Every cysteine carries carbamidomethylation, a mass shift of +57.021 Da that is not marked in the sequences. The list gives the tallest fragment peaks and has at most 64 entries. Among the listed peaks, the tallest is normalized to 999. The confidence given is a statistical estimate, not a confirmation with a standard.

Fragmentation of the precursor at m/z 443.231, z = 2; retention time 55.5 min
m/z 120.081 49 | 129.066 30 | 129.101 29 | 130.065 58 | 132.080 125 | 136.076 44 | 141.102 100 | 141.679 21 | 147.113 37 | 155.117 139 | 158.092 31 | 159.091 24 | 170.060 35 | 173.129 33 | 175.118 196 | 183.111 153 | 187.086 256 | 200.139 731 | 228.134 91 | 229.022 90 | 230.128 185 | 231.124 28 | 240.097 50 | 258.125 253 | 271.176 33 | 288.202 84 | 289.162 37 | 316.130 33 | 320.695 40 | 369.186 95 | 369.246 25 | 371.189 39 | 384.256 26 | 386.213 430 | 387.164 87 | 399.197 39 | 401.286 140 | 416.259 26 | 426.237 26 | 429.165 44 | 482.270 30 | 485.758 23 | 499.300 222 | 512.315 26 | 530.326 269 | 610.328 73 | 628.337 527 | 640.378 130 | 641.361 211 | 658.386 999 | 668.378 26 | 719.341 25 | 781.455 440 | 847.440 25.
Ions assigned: 175.12 y1, 289.16 y3, 386.21 y4, 499.30 y5, 628.34 y6, 258.13 b2, 387.16 b3, 158.09 y1-NH3, 369.19 y4-NH3, 482.27 y5-NH3, 610.33 y6-H2O, 399.20 y7-NH3++, 230.13 a2, 159.09 immonium W
Matches: {"AWELPGGR": "99%"}
Molecular formula: C40H60N12O11
Monoisotopic mass: 884.4505 Da
Bond coverage: 5 of 7
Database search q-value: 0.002
Protein: Apical junction component 1 homolog (AJM1, C9J069)
Protein's organism: Homo sapiens

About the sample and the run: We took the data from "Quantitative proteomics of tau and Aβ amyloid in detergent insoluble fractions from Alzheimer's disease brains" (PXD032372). This one is from Homo sapiens. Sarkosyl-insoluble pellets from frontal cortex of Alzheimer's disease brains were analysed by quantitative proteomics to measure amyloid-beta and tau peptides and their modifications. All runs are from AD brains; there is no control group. Sample conditions: material: frontal cortex; clinical group: Alzheimer's disease. Protease for the digest: trypsin. Which instrument and fragmentation? Orbitrap Eclipse and HCD.